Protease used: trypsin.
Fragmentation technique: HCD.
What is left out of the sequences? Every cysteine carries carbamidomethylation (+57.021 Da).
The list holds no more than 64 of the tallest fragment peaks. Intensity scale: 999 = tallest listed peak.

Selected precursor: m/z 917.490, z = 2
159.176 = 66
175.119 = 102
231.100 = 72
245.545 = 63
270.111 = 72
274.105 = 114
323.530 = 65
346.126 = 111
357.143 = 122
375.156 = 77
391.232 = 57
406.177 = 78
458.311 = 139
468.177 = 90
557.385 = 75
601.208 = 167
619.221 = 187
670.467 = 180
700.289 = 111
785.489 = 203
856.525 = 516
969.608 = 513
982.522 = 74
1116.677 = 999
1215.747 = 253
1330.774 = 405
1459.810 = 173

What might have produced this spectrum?
SGETEDVFIADLVVALR (confidence 99%)

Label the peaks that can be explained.
mz,ion
175.12,y1
274.11,b3
346.13,internal TED
357.14,b4-H2O
375.16,b4
458.31,y4
557.39,y5
601.21,b6-H2O
619.22,b6
670.47,y6
785.49,y7
856.53,y8
969.61,y9
1116.68,y10
1215.75,y11
1330.77,y12
1459.81,y13

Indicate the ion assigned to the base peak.
The peak at m/z 1116.677 is assigned to y10, which represents the last 10 residues (FIADLVVALR), charge 1+.

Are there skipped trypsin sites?
Missed sites: 0.

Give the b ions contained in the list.
b3, b4 and b6.

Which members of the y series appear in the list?
y1, y4, y5, y6, y7, y8, y9, y10, y11, y12 and y13.